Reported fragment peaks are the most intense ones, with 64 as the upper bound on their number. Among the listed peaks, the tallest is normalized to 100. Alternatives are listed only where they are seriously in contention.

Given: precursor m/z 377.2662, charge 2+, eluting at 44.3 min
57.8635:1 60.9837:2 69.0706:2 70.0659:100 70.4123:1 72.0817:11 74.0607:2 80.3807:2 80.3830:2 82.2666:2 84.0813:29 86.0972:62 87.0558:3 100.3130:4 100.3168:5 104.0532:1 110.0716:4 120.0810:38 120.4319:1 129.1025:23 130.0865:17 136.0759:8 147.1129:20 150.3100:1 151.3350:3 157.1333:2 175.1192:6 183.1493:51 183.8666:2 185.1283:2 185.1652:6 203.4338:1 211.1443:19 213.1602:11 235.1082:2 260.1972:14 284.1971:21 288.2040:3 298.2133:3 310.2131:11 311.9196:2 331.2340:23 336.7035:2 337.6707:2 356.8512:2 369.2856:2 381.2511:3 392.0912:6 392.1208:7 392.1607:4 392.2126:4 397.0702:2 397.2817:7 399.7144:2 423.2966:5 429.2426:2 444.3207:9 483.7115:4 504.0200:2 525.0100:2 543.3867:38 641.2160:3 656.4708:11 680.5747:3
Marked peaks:
147.1129	y1
260.1972	y2
331.2340	y3
444.3207	y4
543.3867	y5
656.4708	y6
211.1443	b2
310.2131	b3
423.2966	b4
129.1025	y1-18
130.0865	y1-17
183.1493	a2
157.1333	int. IA-28
185.1283	int. IA
185.1652	int. IV-28
213.1602	int. IV
284.1971	int. VIA
298.2133	int. IAL
397.2817	int. IVIA
70.0659	immonium P
72.0817	immonium V
84.0813	immonium K-17
86.0972	immonium L/I
Peptide candidates: {"PIVIALK": "very high"}
Bond coverage: 6 of 6
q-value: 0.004
Protein match: DNA-directed RNA polymerase subunit beta (rpoB, A0A0B7GX19)

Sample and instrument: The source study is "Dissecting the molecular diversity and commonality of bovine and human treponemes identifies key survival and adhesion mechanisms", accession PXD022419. Sample conditions: organism: Treponema phagedenis; material: cell pellet. The proteins underwent trypsin digestion. Instrument of acquisition: Q Exactive.